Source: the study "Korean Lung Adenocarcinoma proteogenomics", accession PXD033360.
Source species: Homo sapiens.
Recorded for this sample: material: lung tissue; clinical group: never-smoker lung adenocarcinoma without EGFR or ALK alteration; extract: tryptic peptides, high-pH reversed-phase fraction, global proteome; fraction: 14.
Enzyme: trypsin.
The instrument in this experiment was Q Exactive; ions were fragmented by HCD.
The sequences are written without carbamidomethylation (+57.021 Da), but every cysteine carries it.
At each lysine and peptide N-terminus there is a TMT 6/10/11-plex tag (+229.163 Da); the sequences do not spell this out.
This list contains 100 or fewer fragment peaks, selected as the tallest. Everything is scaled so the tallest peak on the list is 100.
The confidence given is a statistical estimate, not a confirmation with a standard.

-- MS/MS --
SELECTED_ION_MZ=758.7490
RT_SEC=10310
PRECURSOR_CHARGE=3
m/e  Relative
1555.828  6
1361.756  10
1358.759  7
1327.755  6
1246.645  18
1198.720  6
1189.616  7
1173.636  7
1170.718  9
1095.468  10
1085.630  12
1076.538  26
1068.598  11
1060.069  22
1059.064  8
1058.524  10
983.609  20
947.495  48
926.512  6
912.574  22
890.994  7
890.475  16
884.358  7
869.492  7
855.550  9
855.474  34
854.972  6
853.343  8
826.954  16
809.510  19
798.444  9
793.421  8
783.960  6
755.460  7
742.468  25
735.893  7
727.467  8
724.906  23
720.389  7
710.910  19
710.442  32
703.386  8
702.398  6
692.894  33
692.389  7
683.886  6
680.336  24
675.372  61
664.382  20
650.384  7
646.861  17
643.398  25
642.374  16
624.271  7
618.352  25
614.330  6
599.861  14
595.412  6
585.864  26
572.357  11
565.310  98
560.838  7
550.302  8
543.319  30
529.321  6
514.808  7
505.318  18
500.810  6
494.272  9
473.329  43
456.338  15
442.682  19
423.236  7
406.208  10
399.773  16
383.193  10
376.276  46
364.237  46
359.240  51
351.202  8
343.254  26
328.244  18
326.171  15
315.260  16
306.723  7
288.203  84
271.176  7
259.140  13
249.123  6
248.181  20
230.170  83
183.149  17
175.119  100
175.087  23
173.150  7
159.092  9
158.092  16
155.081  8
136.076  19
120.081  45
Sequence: LIRDVW(ox)GIEGPIDAAFTR (confidence 0.75)
Fragment annotation: 175.119 (y1); 565.310 (y5); 230.170 (tag ion); 947.495 (y9); 364.237 (b4²⁺); 120.081 (imm. F); 855.474 (b13²⁺); 692.894 (b10²⁺); 710.442 (b4-NH3); 543.319 (b7²⁺); 1076.538 (y10); 343.254 (b1); 680.336 (y6); 664.382 (b9²⁺); 809.510 (b5-NH3); 1246.645 (y12); 315.260 (a1); 890.475 (y8); 158.092 (y1-NH3); 456.338 (b2); 326.171 (int. PID); 599.861 (b8²⁺); 259.140 (y2-NH3); 1085.630 (b7); 1068.598 (b7-NH3); 406.208 (y3-NH3); 383.193 (int. GPID); 1058.524 (y10-H2O); 159.092 (imm. W); 494.272 (y4); 1170.718 (a8); 155.081 (int. GP); 727.467 (b4); 793.421 (y7); 423.236 (y3); 514.808 (b6²⁺); 1189.616 (y11); 890.994 (b14²⁺); 306.723 (b3²⁺); 926.512 (b15²⁺); 595.412 (b3-NH3); 1198.720 (b8); 249.123 (int. FT); 1327.755 (b9); 683.886 (b10-H2O²⁺)